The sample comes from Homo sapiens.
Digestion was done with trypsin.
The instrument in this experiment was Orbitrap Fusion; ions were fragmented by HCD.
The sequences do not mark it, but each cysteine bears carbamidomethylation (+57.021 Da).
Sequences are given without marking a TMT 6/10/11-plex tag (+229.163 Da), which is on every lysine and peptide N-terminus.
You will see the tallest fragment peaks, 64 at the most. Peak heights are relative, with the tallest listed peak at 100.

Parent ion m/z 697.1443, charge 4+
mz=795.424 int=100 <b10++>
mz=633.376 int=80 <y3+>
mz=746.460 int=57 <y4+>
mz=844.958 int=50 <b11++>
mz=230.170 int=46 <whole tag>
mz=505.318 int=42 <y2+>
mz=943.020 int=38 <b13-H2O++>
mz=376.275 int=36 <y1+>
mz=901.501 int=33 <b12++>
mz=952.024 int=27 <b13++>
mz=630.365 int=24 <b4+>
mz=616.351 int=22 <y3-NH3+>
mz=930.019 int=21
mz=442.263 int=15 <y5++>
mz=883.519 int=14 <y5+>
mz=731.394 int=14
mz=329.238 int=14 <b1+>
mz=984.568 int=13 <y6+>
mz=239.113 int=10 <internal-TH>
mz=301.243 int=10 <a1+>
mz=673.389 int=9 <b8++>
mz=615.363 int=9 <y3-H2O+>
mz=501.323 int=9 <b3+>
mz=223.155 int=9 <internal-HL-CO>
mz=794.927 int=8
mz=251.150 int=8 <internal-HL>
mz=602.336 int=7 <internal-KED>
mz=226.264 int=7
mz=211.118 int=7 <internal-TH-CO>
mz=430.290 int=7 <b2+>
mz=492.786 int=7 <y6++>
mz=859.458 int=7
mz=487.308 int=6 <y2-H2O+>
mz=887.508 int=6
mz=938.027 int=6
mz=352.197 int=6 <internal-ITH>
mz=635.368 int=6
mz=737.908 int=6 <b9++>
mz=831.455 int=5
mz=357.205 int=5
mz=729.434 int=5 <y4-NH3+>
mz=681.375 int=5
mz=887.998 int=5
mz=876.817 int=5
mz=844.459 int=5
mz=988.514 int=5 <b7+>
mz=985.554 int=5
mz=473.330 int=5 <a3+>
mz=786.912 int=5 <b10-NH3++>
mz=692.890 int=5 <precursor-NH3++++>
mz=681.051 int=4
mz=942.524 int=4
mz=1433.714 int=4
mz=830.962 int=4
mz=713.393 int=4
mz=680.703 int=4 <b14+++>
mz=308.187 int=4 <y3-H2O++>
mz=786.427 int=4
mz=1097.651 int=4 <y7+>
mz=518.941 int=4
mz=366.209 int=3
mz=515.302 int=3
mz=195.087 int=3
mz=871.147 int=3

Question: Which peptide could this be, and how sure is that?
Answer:
1. VTAETQEKEDVITHLQEK [99%]